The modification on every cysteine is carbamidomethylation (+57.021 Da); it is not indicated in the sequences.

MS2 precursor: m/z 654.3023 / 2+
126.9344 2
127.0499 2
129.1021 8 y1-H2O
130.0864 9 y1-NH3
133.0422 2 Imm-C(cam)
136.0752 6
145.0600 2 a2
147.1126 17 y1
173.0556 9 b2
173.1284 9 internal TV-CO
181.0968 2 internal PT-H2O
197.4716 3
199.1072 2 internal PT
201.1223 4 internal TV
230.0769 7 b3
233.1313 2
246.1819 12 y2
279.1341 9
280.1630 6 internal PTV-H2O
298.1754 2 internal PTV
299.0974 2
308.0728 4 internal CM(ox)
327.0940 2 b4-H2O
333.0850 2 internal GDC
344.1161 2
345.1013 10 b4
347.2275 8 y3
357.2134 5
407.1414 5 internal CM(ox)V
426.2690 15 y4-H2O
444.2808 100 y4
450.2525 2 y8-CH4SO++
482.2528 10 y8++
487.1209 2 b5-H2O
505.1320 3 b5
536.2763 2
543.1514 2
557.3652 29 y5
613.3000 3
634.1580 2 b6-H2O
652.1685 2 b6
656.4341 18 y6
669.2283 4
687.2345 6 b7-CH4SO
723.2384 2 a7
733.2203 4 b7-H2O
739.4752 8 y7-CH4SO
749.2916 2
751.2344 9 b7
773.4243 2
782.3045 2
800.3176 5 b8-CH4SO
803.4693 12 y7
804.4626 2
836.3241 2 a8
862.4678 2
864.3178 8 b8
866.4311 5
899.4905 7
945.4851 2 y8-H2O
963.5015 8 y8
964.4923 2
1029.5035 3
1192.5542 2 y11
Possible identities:
1. N(deam)GGDCM(ox)VLPTVK 99%
Mass error: +0.2 ppm | Explained intensity: 84% | Backbone bonds with an ion: 11 of 11 | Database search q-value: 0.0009

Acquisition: Protein digestion was performed with trypsin. Ions fragmented via HCD.